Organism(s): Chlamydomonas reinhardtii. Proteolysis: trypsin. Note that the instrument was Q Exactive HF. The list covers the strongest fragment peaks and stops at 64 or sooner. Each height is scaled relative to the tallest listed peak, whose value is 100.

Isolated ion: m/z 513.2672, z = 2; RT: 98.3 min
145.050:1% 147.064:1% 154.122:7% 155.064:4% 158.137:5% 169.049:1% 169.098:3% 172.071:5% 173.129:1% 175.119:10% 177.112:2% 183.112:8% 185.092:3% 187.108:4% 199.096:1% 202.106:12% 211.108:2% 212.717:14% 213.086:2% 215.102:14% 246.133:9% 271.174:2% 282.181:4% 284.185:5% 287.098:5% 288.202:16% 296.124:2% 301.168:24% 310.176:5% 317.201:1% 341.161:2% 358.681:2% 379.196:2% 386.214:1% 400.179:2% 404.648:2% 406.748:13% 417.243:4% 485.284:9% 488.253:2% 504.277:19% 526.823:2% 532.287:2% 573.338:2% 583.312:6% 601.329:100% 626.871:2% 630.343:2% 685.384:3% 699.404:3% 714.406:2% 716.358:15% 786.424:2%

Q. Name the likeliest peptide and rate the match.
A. [-17.0265]-QVVDPSELR
How sure: 0.99

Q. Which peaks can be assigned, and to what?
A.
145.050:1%[unassigned] 147.064:1%[unassigned] 154.122:7%[unassigned] 155.064:4%[unassigned] 158.137:5%[unassigned] 169.049:1%[unassigned] 169.098:3%[unassigned] 172.071:5%[unassigned] 173.129:1%[unassigned] 175.119:10%[y(1)] 177.112:2%[unassigned] 183.112:8%[a(2)] 185.092:3%[int(PS)] 187.108:4%[int(VD-CO)] 199.096:1%[unassigned] 202.106:12%[unassigned] 211.108:2%[b(2)] 212.717:14%[unassigned] 213.086:2%[int(DP)] 215.102:14%[int(VD)] 246.133:9%[unassigned] 271.174:2%[y(2)-NH3] 282.181:4%[a(3)] 284.185:5%[unassigned] 287.098:5%[unassigned] 288.202:16%[y(2)] 296.124:2%[unassigned] 301.168:24%[y(5) 2+] 310.176:5%[b(3)] 317.201:1%[unassigned] 341.161:2%[unassigned] 358.681:2%[y(6) 2+] 379.196:2%[unassigned] 386.214:1%[unassigned] 400.179:2%[unassigned] 404.648:2%[unassigned] 406.748:13%[unassigned] 417.243:4%[y(3)] 485.284:9%[unassigned] 488.253:2%[unassigned] 504.277:19%[y(4)] 526.823:2%[unassigned] 532.287:2%[unassigned] 573.338:2%[unassigned] 583.312:6%[y(5)-H2O] 601.329:100%[y(5)] 626.871:2%[unassigned] 630.343:2%[unassigned] 685.384:3%[unassigned] 699.404:3%[unassigned] 714.406:2%[unassigned] 716.358:15%[y(6)] 786.424:2%[unassigned]

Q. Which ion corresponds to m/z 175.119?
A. m/z 175.119 represents y(1), namely the last residue (R), charge 1+.

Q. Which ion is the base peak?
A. m/z 601.329: y(5), the last 5 residues (PSELR), charge 1+.

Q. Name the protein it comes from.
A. USP domain-containing protein (CHLRE_12g508250v5, A0A2K3D2Q9), residues 2298 to 2306.